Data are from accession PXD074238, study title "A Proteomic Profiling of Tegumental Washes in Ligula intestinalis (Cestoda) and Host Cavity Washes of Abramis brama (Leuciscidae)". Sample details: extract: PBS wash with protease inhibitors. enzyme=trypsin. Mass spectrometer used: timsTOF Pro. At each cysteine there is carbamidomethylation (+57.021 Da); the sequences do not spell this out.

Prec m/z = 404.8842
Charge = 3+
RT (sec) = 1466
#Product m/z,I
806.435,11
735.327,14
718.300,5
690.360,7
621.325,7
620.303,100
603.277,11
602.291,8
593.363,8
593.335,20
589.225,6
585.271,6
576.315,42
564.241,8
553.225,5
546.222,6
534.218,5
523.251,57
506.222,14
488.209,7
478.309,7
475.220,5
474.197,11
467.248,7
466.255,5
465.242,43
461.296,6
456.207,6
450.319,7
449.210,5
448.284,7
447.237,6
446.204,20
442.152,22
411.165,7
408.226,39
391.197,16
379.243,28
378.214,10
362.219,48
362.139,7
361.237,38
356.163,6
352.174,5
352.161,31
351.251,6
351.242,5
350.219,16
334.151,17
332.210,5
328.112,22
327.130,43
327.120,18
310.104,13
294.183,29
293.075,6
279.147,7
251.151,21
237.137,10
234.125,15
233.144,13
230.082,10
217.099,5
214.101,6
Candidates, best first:
  KLHVDPDNFK, 99%
Modified residues: none
Calculated mass: 1211.6299 Da
Precursor error: +0.7 ppm
Intensity explained: 68%
Observed mass: 1211.631 Da
Peak annotations: 294.18 -> y2; 408.23 -> y3; 523.25 -> y4; 620.30 -> y5; 735.33 -> y6; 379.24 -> b3; 478.31 -> b4; 593.34 -> b5; 391.20 -> y3-NH3; 506.22 -> y4-NH3; 602.29 -> y5-H2O; 603.28 -> y5-NH3; 718.30 -> y6-NH3; 361.24 -> b3-H2O; 362.22 -> b3-NH3; 461.30 -> b4-NH3; 576.32 -> b5-NH3; 351.25 -> a3; 450.32 -> a4; 251.15 -> internal LH; 327.13 -> internal PDN; 328.11 -> internal DPD; 350.22 -> internal LHV; 352.16 -> internal HVD; 449.21 -> internal HVDP; 465.24 -> internal LHVD; 474.20 -> internal PDNF